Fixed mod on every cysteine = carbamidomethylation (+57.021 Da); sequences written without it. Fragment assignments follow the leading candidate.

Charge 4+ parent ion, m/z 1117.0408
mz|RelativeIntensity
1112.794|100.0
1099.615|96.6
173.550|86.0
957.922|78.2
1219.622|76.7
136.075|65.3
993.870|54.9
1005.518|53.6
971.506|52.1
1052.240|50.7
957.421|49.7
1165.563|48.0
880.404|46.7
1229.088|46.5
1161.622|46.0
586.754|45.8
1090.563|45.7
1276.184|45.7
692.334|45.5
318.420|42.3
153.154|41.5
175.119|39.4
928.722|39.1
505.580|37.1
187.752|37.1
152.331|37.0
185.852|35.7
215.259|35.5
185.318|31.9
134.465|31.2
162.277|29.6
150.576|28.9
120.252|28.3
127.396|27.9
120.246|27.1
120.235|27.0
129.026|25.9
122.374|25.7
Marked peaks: no assignments
Call: not identified
Neutral mass: 4464.134 Da

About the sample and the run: Digestion was done with trypsin. Measured on Orbitrap Fusion.